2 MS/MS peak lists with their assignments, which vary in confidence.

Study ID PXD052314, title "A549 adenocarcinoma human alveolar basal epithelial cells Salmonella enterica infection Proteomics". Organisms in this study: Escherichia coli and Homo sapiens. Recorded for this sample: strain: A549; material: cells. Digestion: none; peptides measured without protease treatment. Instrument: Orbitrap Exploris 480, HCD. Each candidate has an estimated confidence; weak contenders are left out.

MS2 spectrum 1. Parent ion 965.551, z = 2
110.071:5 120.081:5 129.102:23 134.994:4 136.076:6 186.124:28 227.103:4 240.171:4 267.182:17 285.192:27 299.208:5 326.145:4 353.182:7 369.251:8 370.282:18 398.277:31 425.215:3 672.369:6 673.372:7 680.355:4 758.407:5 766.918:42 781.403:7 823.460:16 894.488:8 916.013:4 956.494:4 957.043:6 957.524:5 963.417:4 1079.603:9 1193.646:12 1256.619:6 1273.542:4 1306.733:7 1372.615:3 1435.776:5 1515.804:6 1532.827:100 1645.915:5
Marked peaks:
680.355 y6
781.403 y7
894.488 y8
1079.603 y10
1193.646 y11
1306.733 y12
1435.776 y13
1532.827 y14
766.918 y14 2+
1645.915 y15
823.460 y15 2+
186.124 b2
285.192 b3
398.277 b4
1515.804 y14-NH3
758.407 y14-NH3 2+
267.182 b3-H2O
370.282 a4
957.043 prec-NH3 2+
227.103 int. PE
299.208 int. GKL
120.081 F immonium
Likeliest peptide: GKVIPELNGKLTGMAFRV 50%; alternatively GKVLPELNGKLTGMAFRV 50%

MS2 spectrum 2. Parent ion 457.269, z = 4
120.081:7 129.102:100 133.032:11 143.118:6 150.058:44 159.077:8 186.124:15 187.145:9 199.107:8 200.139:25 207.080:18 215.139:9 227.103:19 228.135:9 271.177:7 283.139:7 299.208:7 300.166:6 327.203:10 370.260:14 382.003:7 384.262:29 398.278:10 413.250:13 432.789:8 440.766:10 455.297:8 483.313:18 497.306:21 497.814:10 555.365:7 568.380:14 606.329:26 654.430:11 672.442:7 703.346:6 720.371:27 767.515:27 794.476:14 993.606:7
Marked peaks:
150.058 y1
207.080 y2
606.329 y6
720.371 y7
200.139 b2
271.177 b3
555.365 b6
654.430 b7
767.515 b8
384.262 b8 2+
432.789 b9 2+
993.606 b10
497.306 b10 2+
703.346 y7-NH3
159.077 int. TG
186.124 int. GK
187.145 int. LT-CO
199.107 int. PE-CO
215.139 int. LT
227.103 int. PE
228.135 int. LN
299.208 int. KAV
300.166 int. NGK
398.278 int. GKVI
413.250 int. LNGK
Likeliest peptide: AKAVGKVIPELNGKLTGM 50%; alternatively AKAVGKVLPELNGKLTGM 50%